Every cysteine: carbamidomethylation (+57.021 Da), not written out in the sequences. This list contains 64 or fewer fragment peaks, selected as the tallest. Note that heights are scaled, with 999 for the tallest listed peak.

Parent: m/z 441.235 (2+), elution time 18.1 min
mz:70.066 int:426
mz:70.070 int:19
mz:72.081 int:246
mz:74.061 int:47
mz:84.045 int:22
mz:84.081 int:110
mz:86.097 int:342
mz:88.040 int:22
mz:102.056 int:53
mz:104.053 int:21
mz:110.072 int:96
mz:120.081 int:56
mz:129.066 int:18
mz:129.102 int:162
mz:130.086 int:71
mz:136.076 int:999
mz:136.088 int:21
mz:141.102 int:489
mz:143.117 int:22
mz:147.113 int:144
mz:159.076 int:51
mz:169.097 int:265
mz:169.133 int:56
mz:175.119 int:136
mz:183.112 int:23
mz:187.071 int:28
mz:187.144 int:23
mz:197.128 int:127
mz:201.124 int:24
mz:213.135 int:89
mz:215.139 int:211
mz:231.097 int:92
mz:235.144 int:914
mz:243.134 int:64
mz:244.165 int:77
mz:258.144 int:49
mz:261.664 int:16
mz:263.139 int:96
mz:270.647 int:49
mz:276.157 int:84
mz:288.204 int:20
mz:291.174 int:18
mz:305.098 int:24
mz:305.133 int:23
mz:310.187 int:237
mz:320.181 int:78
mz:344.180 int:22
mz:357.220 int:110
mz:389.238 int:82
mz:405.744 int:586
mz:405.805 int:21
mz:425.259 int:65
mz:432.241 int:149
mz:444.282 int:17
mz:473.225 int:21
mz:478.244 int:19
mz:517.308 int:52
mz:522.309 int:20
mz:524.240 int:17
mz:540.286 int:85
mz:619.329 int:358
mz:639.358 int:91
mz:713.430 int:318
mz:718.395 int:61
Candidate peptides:
1. YVTEIEK, probability 0.95
Formula: C40H64N8O14 | Calculated mass: 880.4542 Da | Matched intensity: 51% | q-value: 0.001 | Protein: Proteasome subunit alpha type (PSYICH_LOCUS9129, A0A9P0CYY3) | Location: 230-236 | Protein's organism: Psylliodes chrysocephalus
Marked peaks:
72.081,Imm-V
74.061,Imm-T
84.045,Imm-E-H2O
84.081,Imm-K-NH3
86.097,Imm-L/I
102.056,Imm-E
129.102,y1-H2O
130.086,y1-NH3
136.076,Imm-Y
147.113,y1
183.112,internal VT-H2O
201.124,internal VT
215.139,internal EI-CO
231.097,internal TE
235.144,a2
243.134,internal EI
258.144,y2-H2O
263.139,b2
276.157,y2
344.180,internal TEI
389.238,y3
473.225,internal TEIE
619.329,y5
718.395,y6

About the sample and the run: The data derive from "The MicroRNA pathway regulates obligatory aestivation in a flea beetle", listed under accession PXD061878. organism=Psylliodes chrysocephalus. Sample details: material: whole body, adult females (pool of 4). The proteins had been digested by trypsin. Spectra were recorded on Q Exactive using HCD fragmentation.